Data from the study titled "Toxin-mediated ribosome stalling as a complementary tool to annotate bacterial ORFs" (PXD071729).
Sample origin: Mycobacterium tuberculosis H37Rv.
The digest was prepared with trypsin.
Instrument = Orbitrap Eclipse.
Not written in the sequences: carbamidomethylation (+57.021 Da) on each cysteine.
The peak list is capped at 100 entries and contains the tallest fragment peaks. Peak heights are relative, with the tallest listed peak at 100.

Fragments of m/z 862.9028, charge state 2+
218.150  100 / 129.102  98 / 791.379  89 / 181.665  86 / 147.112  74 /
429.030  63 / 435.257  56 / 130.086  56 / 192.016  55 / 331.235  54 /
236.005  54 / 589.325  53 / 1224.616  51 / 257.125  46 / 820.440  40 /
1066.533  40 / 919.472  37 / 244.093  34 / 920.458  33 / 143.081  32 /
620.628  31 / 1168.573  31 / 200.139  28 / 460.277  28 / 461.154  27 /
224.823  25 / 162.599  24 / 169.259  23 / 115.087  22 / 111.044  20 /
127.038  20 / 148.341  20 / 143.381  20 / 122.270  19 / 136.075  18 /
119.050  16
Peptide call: AANEDGTFKSDEELAK
How sure: 99%
Elemental formula: C72H113N19O30
Precursor mass error: +0.6 ppm
Bonds covered: 11 of 15
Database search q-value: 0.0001
Source protein: Putative thiosulfate sulfurtransferase (cysA1, P9WHF9)
Neutral mass: 1723.791 Da
Order taken from the database: E4-D5, G6-T7, S10-D11
Peak labels:
  115.087 a2
  129.102 y1-H2O
  130.086 y1-NH3
  143.081 b2
  147.112 y1
  200.139 y2-H2O
  218.150 y2
  244.093 internal NE
  257.125 b3
  331.235 y3
  460.277 y4
  461.154 internal SDEE
  589.325 y5
  791.379 y7
  919.472 y8
  1066.533 y9
  1224.616 y11